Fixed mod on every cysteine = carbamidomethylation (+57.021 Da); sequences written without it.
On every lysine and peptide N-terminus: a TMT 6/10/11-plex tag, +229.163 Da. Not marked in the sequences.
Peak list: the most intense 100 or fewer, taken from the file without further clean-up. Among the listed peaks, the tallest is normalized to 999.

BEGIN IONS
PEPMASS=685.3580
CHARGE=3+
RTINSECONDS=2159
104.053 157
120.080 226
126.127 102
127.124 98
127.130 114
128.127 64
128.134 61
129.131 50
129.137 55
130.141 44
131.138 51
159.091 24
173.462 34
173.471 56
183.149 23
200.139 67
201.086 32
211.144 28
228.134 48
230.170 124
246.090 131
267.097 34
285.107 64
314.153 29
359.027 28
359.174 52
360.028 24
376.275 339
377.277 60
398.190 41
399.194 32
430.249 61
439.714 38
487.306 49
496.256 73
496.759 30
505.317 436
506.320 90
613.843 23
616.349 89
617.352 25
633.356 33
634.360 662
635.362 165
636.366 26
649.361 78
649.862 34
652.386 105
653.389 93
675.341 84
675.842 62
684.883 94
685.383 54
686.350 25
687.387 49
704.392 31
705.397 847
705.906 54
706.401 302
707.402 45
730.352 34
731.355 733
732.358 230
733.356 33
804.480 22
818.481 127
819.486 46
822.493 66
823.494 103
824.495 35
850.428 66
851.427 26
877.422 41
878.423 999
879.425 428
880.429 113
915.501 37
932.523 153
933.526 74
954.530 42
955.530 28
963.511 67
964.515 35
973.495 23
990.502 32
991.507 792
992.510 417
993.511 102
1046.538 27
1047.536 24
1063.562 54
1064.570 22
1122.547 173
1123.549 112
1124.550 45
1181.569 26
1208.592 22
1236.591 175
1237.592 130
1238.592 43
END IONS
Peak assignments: 376.28 -> y1 +K, 505.32 -> y2 +E, 634.36 -> y3 +E, 705.40 -> y4 +A, 818.48 -> y5 +L, 932.52 -> y6 +N, 1063.56 -> y7 +M, 430.25 -> b2 +AE, 731.36 -> b4 +WD, 878.42 -> b5 +F, 991.51 -> b6 +L, 1122.55 -> b7 +M, 1236.59 -> b8 +N, 487.31 -> y2-H2O, 616.35 -> y3-H2O, 687.39 -> y4-H2O, 915.50 -> y6-NH3, 1046.54 -> y7-NH3, 973.50 -> b6-H2O, 850.43 -> a5, 963.51 -> a6, 1208.59 -> a8, 200.14 -> internal-NL-CO, 201.09 -> internal-AE, 228.13 -> internal-NL, 246.09 -> internal-MN, 359.17 -> internal-LMN, 104.05 -> imm. M, 120.08 -> imm. F, 159.09 -> imm. W, 230.17 -> tag ion, 126.13 -> reporter, 127.12 -> reporter, 127.13 -> reporter, 128.13 -> reporter, 128.13 -> reporter, 129.13 -> reporter, 129.14 -> reporter, 130.14 -> reporter, 131.14 -> reporter, 377.28 -> y1 iso1, 506.32 -> y2 iso1, 617.35 -> y3-H2O iso1, 635.36 -> y3 iso1, 636.37 -> y3 iso2, 706.40 -> y4 iso1, 707.40 -> y4 iso2, 732.36 -> b4 iso1, 733.36 -> b4 iso2, 819.49 -> y5 iso1, 851.43 -> a5 iso1, 879.43 -> b5 iso1, 880.43 -> b5 iso2, 933.53 -> y6 iso1, 964.52 -> a6 iso1, 992.51 -> b6 iso1, 993.51 -> b6 iso2, 1047.54 -> y7-NH3 iso1, 1064.57 -> y7 iso1, 1123.55 -> b7 iso1, 1124.55 -> b7 iso2, 1237.59 -> b8 iso1, 1238.59 -> b8 iso2
What it could be:
#1 AEWDFLMNLAEEK (0.99)
Modifications: only the fixed ones | Monoisotopic mass: 2053.0596 Da | Precursor mass error: -3.6 ppm | Matched intensity: 85% | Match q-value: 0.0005 | Protein match: Thymocyte nuclear protein 1 (CTHT_0020080, G0S386) | Location: 297-309 | Order not fixed by the main ion series: A1-E2, W3-D4

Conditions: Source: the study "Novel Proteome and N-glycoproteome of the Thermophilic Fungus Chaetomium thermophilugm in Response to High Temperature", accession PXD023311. The material is from Thermochaetoides thermophila. Sample conditions: strain: CGMCC 3.17990; material: mycelium; medium: CCM medium; time: 3 days growth; temperature: 30, 50 and 55 °C mixed in one TMT set; fraction: 16. Peptides were produced with trypsin as the protease. The measurements used Q Exactive Plus as the mass spectrometer and HCD for fragmentation.